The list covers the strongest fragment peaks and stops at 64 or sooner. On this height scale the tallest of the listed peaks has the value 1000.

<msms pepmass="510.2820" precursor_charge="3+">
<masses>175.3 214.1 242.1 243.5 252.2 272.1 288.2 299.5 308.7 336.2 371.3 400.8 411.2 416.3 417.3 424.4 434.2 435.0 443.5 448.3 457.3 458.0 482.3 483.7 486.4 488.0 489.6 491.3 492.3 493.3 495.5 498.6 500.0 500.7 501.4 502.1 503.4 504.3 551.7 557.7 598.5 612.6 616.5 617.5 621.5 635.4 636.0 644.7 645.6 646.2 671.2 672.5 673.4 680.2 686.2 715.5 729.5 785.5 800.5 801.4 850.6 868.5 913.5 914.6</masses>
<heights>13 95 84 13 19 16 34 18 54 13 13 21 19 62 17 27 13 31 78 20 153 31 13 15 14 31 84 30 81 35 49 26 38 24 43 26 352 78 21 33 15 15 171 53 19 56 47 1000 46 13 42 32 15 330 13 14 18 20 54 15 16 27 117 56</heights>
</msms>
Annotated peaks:
214.1	a2
242.1	b2
288.2	y2
308.7	y5²⁺
400.8	b7²⁺
416.3	y3
417.3	y3 isotope
457.3	b8²⁺
503.4	y4
504.3	y4 isotope
616.5	y5
617.5	y5 isotope
644.7	y11²⁺
680.2	y12²⁺
729.5	y6
800.5	b7
801.4	b7 isotope
913.5	b8
914.6	b8 isotope
Call: [+57.0215]-LAGEKDELLSQIR (moderate)

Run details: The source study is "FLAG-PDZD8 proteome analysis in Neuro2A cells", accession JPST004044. The analysed material came from Mus musculus. FLAG immunopurification from whole cell extracts, SDS-PAGE with silver staining, shotgun LC-MS/MS on an LTQ Orbitrap. Experimental condition: strain: Neuro2A; material: cells; extract: FLAG immunoprecipitate. The protease here was trypsin. Instrument for these spectra: LTQ Orbitrap. Fragments were measured at unit resolution, so match them within 0.5 m/z.